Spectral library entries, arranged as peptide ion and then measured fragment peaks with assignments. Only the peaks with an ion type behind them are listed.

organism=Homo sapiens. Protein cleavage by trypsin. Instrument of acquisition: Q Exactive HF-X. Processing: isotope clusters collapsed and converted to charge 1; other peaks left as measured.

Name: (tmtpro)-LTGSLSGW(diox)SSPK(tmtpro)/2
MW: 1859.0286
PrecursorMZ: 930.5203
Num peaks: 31
305.214 567 whole tag
390.304 330 a1
418.299 705 b1
451.320 578 y1
491.354 30 a2
519.347 201 b2
548.374 999 y2
576.369 88 b3
635.406 259 y3
645.390 50 b4-H2O
663.401 236 b4
722.437 162 y4
748.488 84 a5
758.474 29 b5-H2O
776.484 187 b5
863.516 145 b6
920.540 53 b7
923.480 103 y5-NH3
997.529 136 y6
1084.562 170 y7
1110.613 34 a8
1138.610 152 b8
1197.645 107 y8
1207.625 47 b9-H2O
1225.641 131 b9
1284.680 157 y9
1294.663 95 b10-H2O
1312.671 208 b10
1341.699 99 y10
1442.743 149 y11
1860.032 697 prec
Match probability: 0.90

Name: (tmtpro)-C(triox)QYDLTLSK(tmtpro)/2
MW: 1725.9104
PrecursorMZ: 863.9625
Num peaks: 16
136.076 57 imm Y
305.214 989 whole tag
451.320 712 y1
456.209 355 b1
520.344 47 y2-H2O
538.353 944 y2
584.268 999 b2
651.437 512 y3
747.331 84 b3
752.485 566 y4
845.332 94 b4-NH3
862.359 142 b4
865.568 335 y5
980.595 90 y6
1125.649 55 y7-H2O
1254.699 138 y8-NH3
Match probability: 0.90

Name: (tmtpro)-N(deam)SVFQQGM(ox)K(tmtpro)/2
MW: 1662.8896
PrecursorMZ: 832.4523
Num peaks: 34
120.081 28 imm F
305.214 242 whole tag
392.246 51 a1
420.242 999 b1
451.320 283 y1
479.281 24 a2
507.274 181 b2
534.358 88 y2-CH4SO
578.347 93 a3
588.334 23 b3-H2O
591.380 272 y3-CH4SO
598.356 22 y2
606.343 151 b3
655.378 99 y3
719.439 140 y4-CH4SO
725.417 103 a4
753.411 163 b4
766.409 17 y4-NH3
783.435 40 y4
847.497 83 y5-CH4SO
853.474 47 a5
881.470 203 b5
894.469 17 y5-NH3
911.497 23 y5
981.531 46 a6
994.566 142 y6-CH4SO
1009.529 155 b6
1058.566 32 y6
1066.548 69 b7
1093.631 38 y7-CH4SO
1149.587 59 b8-CH4SO
1180.666 352 y8-CH4SO
1244.663 77 y8
1663.892 126 prec
Match probability: 0.99

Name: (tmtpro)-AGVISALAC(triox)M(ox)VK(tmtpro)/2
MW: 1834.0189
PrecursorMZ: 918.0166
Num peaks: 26
157.097 15 int GV
305.214 125 whole tag
348.257 70 a1
376.252 235 b1
433.273 199 b2
451.320 999 y1
504.347 152 a3
532.342 479 b3
550.389 575 y2
617.431 42 a4
633.426 491 y3-CH4SO
645.426 374 b4
679.414 16 y3-H2O
697.425 330 y3
704.464 17 a5
714.446 52 b5-H2O
732.459 239 b5
775.501 38 a6
784.419 49 y4-CH4SO
785.485 140 b6-H2O
803.496 285 b6
848.419 50 y4
898.570 12 b7-H2O
959.619 14 a8
969.606 16 b8-H2O
987.617 463 b8
Match probability: 0.90